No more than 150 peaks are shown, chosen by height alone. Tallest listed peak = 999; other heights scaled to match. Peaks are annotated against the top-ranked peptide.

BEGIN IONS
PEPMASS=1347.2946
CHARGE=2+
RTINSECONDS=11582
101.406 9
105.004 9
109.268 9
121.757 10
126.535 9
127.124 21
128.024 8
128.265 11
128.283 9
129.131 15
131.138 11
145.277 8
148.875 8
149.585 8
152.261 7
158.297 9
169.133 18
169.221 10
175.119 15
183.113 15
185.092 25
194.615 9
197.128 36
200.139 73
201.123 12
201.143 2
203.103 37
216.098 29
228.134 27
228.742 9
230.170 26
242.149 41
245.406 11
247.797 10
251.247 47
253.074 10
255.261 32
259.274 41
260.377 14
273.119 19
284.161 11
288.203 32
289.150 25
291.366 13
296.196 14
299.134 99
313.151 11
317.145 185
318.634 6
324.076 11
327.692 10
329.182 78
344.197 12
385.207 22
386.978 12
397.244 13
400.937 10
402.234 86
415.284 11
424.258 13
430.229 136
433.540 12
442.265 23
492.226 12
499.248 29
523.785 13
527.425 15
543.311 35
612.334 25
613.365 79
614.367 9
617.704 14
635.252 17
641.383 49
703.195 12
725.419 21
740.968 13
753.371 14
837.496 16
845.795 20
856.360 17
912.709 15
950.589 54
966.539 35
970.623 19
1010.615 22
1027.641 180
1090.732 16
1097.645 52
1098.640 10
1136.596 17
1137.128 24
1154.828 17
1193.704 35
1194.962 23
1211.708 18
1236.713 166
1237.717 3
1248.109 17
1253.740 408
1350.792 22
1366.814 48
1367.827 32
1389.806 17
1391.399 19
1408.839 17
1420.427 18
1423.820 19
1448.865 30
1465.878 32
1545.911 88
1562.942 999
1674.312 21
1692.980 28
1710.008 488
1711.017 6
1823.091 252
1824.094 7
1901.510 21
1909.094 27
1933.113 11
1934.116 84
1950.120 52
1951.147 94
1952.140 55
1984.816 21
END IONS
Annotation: y1 +R at 175.119; y2 +L at 288.203; y5 +PVE at 613.365; y6 +K[TMT6plex] at 970.623; y7 +G at 1027.641; y9 +PE at 1253.740; y10 +I at 1366.814; y11 +V at 1465.878; y12 +P at 1562.942; y13 +F at 1710.008; y14 +L at 1823.091; y15 +Q at 1951.147; b2 +TT at 203.103; b3 +N at 317.145; b4 +I at 430.229; b5 +I at 543.311; y7-NH3 at 1010.615; y9-NH3 at 1236.713; y11-NH3 at 1448.865; y12-NH3 at 1545.911; y13-NH3 at 1692.980; y15-NH3 at 1934.116; b2-H2O at 185.092; b3-H2O at 299.134; b6-H2O at 612.334; b7-H2O at 725.419; b13-NH3 at 1423.820; a3 at 289.150; a4 at 402.234; int PV-CO at 169.133; int IS-H2O at 183.113; int PV at 197.128; int NI-CO at 200.139; int IS at 201.123; int TN at 216.098; int NI at 228.134; int IQ at 242.149; int TNI at 329.182; int FPV at 344.197; int GK[TMT6plex] at 415.284; int TNII at 442.265; int PEGK[TMT6plex] at 641.383; int PEGK[TMT6plex]PV at 837.496; intact tag at 230.170; reporter at 127.124; reporter at 129.131; reporter at 131.138; int NI-CO iso1 at 201.143; y5 iso1 at 614.367; y9-NH3 iso1 at 1237.717; y10 iso1 at 1367.827; y13 iso1 at 1711.017; y14 iso1 at 1824.094; y15 iso1 at 1952.140
Peptide: TTNIISIQLFPVIPEGK[TMT6plex]PVELR, very strong, 99%
Mods: a TMT 6/10/11-plex tag on K17
Calculated mass: 2692.5730 Da
Explained intensity: 78%
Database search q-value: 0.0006
Organism: Mytilus galloprovincialis
Observed mass: 2692.575 Da
Order not fixed by the main ion series: S6-I7, P14-E15, P18-E20

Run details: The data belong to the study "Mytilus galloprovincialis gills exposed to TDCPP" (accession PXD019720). Species sampled: Mytilus galloprovincialis. Sample conditions: run type: fraction series; material: gills; mixed conditions: control, solvent control (acetone) and TDCPP 10 µg/L at 7 and 28 days; extract: high pH reversed-phase peptide fraction; fraction: fraction 6. Proteins were proteolysed with trypsin. Spectra were acquired on LTQ Orbitrap Elite.